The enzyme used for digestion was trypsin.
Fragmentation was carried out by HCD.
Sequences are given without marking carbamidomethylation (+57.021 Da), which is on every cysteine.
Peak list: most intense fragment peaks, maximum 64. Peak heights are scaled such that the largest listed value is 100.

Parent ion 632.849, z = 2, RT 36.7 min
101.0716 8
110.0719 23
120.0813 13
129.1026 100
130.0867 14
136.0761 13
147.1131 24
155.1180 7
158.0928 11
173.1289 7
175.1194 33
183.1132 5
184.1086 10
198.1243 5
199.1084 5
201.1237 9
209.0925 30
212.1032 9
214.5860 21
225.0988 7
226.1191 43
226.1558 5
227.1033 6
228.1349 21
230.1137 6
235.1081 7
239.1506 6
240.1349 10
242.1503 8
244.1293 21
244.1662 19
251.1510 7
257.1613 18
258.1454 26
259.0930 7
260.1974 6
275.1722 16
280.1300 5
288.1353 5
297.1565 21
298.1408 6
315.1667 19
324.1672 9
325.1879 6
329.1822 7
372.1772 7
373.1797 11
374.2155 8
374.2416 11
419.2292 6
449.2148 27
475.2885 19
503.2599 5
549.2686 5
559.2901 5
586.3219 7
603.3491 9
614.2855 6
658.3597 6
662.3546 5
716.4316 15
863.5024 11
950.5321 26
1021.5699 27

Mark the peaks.
129.1026 [y1-H2O], 226.1191 [b2-H2O], 1021.5699 [y9], 258.1454 [y2-NH3], 950.5321 [y8], 147.1131 [y1], 297.1565 [b3-H2O], 244.1293 [b2], 315.1667 [b3], 475.2885 [y4], 257.1613 [y2-H2O], 275.1722 [y2], 716.4316 [y6], 130.0867 [y1-NH3], 120.0813 [immonium F], 863.5024 [y7], 374.2416 [y3], 603.3491 [y5], 101.0716 [immonium Q], 586.3219 [y5-NH3], 329.1822 [internal QTV], 419.2292 [internal ASFL], 227.1033 [b2-NH3], 298.1408 [b3-NH3], 662.3546 [b6], 549.2686 [b5]

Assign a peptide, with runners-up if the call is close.
DKASFLQTVQK (very strong)